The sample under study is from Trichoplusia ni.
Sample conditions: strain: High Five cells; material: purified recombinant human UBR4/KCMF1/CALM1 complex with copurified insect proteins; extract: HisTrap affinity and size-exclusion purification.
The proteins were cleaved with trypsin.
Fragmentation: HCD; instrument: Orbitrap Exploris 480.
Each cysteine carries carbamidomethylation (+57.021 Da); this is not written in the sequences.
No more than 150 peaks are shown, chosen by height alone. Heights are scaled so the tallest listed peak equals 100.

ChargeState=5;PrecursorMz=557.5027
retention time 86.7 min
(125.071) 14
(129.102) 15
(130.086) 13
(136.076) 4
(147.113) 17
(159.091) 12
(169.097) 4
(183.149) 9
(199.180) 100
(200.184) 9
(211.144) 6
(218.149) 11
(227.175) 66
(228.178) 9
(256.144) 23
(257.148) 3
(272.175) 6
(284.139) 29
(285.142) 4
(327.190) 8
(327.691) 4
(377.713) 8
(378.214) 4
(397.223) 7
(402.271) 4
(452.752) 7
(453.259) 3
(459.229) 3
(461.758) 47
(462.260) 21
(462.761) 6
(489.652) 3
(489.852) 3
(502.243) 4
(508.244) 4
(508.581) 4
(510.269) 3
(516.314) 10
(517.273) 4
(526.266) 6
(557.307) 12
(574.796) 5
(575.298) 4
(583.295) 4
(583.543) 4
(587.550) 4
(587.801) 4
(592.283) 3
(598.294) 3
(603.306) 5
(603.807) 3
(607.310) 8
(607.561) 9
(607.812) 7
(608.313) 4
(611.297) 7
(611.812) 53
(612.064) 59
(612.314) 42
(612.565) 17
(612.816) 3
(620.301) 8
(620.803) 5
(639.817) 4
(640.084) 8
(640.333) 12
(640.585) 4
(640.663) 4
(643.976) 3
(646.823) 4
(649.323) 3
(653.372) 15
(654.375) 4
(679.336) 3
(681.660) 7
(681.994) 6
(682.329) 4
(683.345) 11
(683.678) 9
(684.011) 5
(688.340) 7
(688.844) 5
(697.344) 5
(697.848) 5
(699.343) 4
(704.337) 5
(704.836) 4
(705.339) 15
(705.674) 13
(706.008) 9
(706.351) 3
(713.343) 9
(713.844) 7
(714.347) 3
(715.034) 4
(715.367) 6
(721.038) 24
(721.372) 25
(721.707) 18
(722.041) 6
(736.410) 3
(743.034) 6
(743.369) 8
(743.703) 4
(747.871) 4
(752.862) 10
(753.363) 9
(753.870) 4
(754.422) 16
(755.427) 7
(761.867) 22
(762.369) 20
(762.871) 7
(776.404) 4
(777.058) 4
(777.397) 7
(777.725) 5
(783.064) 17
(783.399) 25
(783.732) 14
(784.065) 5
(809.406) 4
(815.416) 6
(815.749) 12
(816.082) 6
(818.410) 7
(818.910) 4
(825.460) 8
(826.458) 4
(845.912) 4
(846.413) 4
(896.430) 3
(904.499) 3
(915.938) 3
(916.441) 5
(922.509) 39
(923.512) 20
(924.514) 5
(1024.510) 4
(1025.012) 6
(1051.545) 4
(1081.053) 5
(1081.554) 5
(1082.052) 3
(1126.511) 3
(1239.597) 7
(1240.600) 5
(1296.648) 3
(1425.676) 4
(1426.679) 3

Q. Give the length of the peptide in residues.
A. Length: 25 residues.

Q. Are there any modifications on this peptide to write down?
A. Nope.

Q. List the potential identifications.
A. LLLPWLETRVHEGSTEPATHNALAK
Probability correct: 99%

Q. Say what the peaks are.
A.
147.11 → y1
218.15 → y2
402.27 → y4
516.31 → y5
653.37 → y6
327.19 → y6++
754.42 → y7
377.71 → y7++
825.46 → y8
922.51 → y9
461.76 → y9++
1051.55 → y10
1296.65 → y13
640.33 → y18+++
1024.51 → y19++
683.35 → y19+++
1081.05 → y20++
721.04 → y20+++
783.06 → y21+++
815.42 → y22+++
489.65 → y22^5
227.18 → b2
129.10 → y1-H2O
130.09 → y1-NH3
736.41 → y7-H2O
904.50 → y9-H2O
452.75 → y9-H2O++
517.27 → y10-H2O++
199.18 → a2
169.10 → int PA
183.15 → int LP-CO
211.14 → int LP
256.14 → int PW-CO
284.14 → int PW
397.22 → int LPW
526.27 → int PWLE
592.28 → int PATHNA
159.09 → immonium W
200.18 → a2 13C
228.18 → b2 13C
257.15 → int PW-CO 13C
285.14 → int PW 13C
327.69 → y6++ 13C
378.21 → y7++ 13C
462.26 → y9++ 13C
462.76 → y9++ 13C2
489.85 → y22^5 13C
640.66 → y18+++ 13C
654.38 → y6 13C
683.68 → y19+++ 13C
684.01 → y19+++ 13C2
721.37 → y20+++ 13C
721.71 → y20+++ 13C2
722.04 → y20+++ 13C3
755.43 → y7 13C
783.40 → y21+++ 13C
783.73 → y21+++ 13C2
784.07 → y21+++ 13C3
815.75 → y22+++ 13C
816.08 → y22+++ 13C2
826.46 → y8 13C
923.51 → y9 13C
924.51 → y9 13C2
1025.01 → y19++ 13C
1081.55 → y20++ 13C
1082.05 → y20++ 13C2